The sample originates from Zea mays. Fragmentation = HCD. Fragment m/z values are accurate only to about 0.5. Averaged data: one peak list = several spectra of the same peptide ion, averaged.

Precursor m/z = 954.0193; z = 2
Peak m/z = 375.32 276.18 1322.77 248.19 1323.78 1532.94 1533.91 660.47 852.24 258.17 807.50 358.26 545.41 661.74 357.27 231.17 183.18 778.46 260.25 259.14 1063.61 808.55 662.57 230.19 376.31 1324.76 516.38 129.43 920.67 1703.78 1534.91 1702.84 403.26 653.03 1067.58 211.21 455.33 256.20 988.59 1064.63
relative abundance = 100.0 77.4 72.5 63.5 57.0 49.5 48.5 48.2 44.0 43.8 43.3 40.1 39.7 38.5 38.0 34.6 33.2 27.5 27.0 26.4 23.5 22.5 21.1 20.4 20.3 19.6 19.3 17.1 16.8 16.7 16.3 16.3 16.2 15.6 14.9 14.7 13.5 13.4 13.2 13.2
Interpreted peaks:
- y3 or b3, 375.32
- b2, 276.18
- y12, 1322.77
- a2, 248.19
- y12 13C, 1323.78
- y14, 1532.94
- y14 13C, 1533.91
- y6, 660.47
- b2-H2O, 258.17
- y7, 807.50
- b3-NH3, 358.26
- y5, 545.41
- y12²⁺, 661.74
- b3-H2O, 357.27
- y2, 260.25
- y7 13C, 808.55
- y8, 920.67
- y12-H2O²⁺, 653.03
- y9, 1067.58
- b4-NH3, 455.33
Best candidate: QFVPLPGTFIFN(deam)GIDLK
How sure: secure, 99%
Next best: none
Modified residues: deamidation on N12 | Elemental formula: C93H139N19O24 | Backbone bonds with an ion: 9 of 16